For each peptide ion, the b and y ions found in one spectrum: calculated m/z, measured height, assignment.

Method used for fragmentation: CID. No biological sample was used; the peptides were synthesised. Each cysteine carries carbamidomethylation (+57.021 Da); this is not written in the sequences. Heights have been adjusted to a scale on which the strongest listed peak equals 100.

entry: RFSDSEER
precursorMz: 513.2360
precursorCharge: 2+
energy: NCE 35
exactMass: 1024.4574
mz_values: [175.119, 260.622, 297.138, 304.177, 361.659, 391.209, 426.180, 433.204, 435.185, 506.236, 520.236, 593.268, 722.310, 851.353, 869.364]
intensity_values: [24, 3, 3, 100, 3, 7, 1, 7, 21, 73, 33, 9, 83, 29, 9]
assignment: ["y1", "y4 2+", "b5 2+", "b2", "b6 2+", "b3", "b7 2+", "y3", "y7 2+", "b4", "y4", "b5", "b6", "b7", "y7"]

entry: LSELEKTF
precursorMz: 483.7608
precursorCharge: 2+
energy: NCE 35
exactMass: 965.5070
mz_values: [166.086, 201.123, 262.639, 267.134, 319.181, 330.166, 383.703, 395.229, 401.221, 427.219, 443.250, 524.271, 572.293, 637.356, 700.388, 766.398, 801.435, 853.430]
intensity_values: [42, 41, 17, 23, 3, 24, 8, 32, 27, 11, 24, 59, 16, 66, 15, 100, 65, 31]
assignment: ["y1", "b2", "y4 2+", "y2", "y5 2+", "b3", "y6 2+", "y3", "b7 2+", "y7 2+", "b4", "y4", "b5", "y5", "b6", "y6", "b7", "y7"]

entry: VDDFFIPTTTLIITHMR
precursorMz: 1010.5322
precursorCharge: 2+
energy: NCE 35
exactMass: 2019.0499
mz_values: [443.218, 544.266, 624.266, 642.361, 657.350, 698.903, 737.350, 770.434, 772.437, 845.971, 883.518, 903.485, 984.566, 1186.661, 1283.714, 1363.714, 1396.798, 1543.866]
intensity_values: [3, 6, 6, 5, 7, 3, 11, 4, 2, 2, 2, 9, 4, 2, 100, 1, 10, 2]
assignment: ["y3", "y4", "b5", "y11 2+", "y5", "y12 2+", "b6", "y6", "y13 2+", "y14 2+", "y7", "y15 2+", "y8", "y10", "y11", "b12", "y12", "y13"]